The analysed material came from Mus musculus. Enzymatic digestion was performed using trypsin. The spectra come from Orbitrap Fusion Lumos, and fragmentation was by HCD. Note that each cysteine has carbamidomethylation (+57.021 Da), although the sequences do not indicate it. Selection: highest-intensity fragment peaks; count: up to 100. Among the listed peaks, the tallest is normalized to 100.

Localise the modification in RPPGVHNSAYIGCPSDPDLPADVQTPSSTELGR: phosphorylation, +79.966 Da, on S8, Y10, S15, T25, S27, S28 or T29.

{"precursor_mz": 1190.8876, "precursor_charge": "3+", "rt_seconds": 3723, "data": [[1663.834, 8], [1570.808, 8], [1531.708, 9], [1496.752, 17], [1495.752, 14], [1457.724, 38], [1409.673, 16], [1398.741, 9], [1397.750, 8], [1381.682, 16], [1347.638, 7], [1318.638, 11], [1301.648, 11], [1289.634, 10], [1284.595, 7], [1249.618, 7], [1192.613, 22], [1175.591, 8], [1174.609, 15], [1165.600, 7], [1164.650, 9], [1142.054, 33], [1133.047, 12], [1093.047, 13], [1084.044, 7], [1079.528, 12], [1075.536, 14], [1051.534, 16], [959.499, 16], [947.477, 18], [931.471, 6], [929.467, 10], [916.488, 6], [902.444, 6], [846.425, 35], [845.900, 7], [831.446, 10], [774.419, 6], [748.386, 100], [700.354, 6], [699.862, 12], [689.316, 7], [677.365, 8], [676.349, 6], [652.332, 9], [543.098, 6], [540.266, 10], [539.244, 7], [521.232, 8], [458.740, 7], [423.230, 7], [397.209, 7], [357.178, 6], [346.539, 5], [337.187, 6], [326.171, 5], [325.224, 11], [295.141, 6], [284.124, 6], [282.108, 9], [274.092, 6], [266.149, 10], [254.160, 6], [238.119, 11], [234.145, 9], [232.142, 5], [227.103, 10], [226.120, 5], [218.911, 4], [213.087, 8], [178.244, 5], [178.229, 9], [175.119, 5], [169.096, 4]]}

The modification must be on S15, not on Y10, to fit b10 at 1079.528, b11 at 1192.613 and b13 at 1409.673. The site that agrees with b10 at 1079.528, b11 at 1192.613 and b13 at 1409.673 is S15 and not S8. Judged by y9 at 947.477, y10 at 1075.536 and y14 at 1457.724, the fit is to S15 and not to T25. site: S15 | peptide: RPPGVHNSAYIGCPS(+79.97)DPDLPADVQTPSSTELGR.

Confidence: 99%
Explained peaks: 175.119: y1, 232.142: y2, 254.160: b2, 284.124: internal PAD, 326.171: internal PDL, 397.209: internal DLPA, 423.230: b8++, 458.740: b9++, 540.266: b10++, 845.900: b16-H3PO4++, 846.425: y8, 916.488: b9, 929.467: y9-H2O, 947.477: y9, 1075.536: y10, 1079.528: b10, 1174.609: y11, 1175.591: b11-NH3, 1192.613: b11, 1289.634: y12, 1381.682: a13, 1409.673: b13, 1457.724: y14, 1570.808: y15